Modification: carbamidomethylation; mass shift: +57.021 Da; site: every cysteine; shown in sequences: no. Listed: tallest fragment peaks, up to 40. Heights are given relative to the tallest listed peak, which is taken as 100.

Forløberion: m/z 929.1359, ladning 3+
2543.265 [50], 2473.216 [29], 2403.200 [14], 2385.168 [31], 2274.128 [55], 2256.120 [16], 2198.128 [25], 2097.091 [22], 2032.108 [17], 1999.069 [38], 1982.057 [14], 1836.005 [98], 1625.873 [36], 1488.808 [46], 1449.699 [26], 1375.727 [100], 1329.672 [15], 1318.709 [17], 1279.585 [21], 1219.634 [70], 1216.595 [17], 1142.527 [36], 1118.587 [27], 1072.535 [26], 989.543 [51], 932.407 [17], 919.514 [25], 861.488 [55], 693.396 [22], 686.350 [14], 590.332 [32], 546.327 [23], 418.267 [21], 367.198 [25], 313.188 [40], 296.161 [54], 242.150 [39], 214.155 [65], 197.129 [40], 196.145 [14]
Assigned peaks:
  1375.73 y(14)
  1836.01 y(18)
  1219.63 y(12)
  214.16 a(2)
  861.49 y(8)
  2274.13 y(21)
  296.16 b(3)-NH3
  989.54 y(10)
  1488.81 y(15)
  313.19 b(3)
  242.15 b(2)
  1999.07 y(19)
  1625.87 y(16)
  1142.53 b(10)-H2O
  2385.17 y(22)-NH3
  2473.22 y(23)
  1118.59 y(11)
  1449.70 b(13)-H2O
  367.20 b(4)-NH3
  546.33 y(5)
  693.40 y(6)
  418.27 y(4)
  1279.59 b(11)-H2O
  1318.71 y(13)
  2256.12 y(21)-H2O
  1982.06 y(19)-NH3
Sequence: QLAAQCDYPLHLGVTEAGPAFQGTIK, probability 99%
Error: -1.7 ppm
Explained intensity: 76%
Bonds covered: 16 of 25
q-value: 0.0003
Observed mass: 2784.386 Da
Stretches of unproven order: Q1-L2, A4-Q5, C6-D7, P9-L10, A17-G18, P19-A20, G23-K26

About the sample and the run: Sampled organism(s): Streptomyces rimosus subsp. rimosus. Sample details: material: cells. Cleavage enzyme: trypsin. Which instrument? Q Exactive HF. Fragment m/z values are singly charged equivalents where a charge could be assigned, and as recorded otherwise.